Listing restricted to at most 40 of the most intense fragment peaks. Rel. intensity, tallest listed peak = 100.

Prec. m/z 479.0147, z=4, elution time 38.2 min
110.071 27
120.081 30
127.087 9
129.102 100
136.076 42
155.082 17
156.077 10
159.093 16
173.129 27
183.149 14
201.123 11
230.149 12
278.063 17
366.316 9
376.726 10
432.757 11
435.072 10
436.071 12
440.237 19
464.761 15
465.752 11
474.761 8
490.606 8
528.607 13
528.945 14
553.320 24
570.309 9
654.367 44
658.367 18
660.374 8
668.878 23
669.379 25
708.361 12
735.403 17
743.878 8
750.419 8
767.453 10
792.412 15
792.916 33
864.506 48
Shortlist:
  KTVDGPSGKLWRDGRGAL: 90%
Calculated mass: 1912.0279 Da | Explained intensity: 25% | Backbone bonds with an ion: 5 of 17 | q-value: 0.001 | Source protein: Glyceraldehyde-3-phosphate dehydrogenase (GAPDH, P04406) | Residues: 186-203 | Organism: Homo sapiens | Neutral mass: 1912.030 Da | Residues whose order the peaks leave open: K1-T2, G5-P6, S7-L10, W11-L18
Interpreted peaks: 159.093 -> imm. W, 230.149 -> b2, 465.752 -> y8++, 474.761 -> precursor-NH3++++, 490.606 -> y14+++, 528.945 -> y15+++, 570.309 -> y6-H2O, 654.367 -> b12-H2O++, 658.367 -> y12++, 735.403 -> y14++, 792.916 -> y15++

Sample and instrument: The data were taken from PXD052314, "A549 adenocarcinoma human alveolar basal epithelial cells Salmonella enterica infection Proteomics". Organisms in this study: Escherichia coli and Homo sapiens. The sample: strain: A549; material: cells. These are peptides measured without any protease digest. The peptide ions were fragmented by HCD; the mass spectrometer was Orbitrap Exploris 480.